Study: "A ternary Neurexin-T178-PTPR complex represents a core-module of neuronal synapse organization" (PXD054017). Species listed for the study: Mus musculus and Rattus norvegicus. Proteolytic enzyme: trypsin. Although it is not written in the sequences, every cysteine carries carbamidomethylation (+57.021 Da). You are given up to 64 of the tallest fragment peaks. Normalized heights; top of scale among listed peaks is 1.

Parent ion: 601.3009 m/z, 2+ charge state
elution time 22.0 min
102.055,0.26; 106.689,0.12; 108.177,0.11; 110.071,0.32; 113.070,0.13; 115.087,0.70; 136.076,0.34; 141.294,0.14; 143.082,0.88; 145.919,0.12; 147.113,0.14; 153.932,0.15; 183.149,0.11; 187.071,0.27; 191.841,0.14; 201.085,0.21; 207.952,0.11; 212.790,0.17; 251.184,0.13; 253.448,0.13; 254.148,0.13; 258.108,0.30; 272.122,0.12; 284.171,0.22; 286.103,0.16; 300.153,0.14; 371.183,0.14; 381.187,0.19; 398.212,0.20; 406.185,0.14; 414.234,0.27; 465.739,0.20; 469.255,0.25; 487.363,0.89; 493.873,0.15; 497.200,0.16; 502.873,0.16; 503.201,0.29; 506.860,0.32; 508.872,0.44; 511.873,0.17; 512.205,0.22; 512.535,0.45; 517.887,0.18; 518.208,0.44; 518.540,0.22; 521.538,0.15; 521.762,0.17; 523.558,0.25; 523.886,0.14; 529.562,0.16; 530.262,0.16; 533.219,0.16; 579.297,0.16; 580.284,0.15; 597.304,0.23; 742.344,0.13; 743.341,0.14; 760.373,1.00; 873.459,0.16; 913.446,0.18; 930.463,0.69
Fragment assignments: 147.11 y1 +K; 284.17 y2 +H; 398.21 y3 +N; 469.26 y4 +A; 597.30 y5 +Q; 760.37 y6 +Y; 873.46 y7 +L; 930.46 y8 +G; 465.74 y8^2+; 530.26 y9^2+ +E; 143.08 b2 +AA; 272.12 b3 +E; 381.19 y3-17; 580.28 y5-17; 743.34 y6-17; 913.45 y8-17; 115.09 a2; 187.07 internal EG; 201.09 internal AE; 258.11 internal AEG; 300.15 internal EGL; 102.06 Imm-E; 110.07 Imm-H; 136.08 Imm-Y
Match: AAEGLYQANHK
Confidence in the match: very high
Modifications: none
Formula: C52H80N16O17
Share of listed intensity explained: 49%
Bond coverage: 9 of 10
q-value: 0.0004
Source protein: Metabotropic glycine receptor (Gpr158, D4A6L0)
Location: 1050-1060
Organism: Rattus norvegicus
Neutral mass: 1200.587 Da
Residues whose order the peaks leave open: none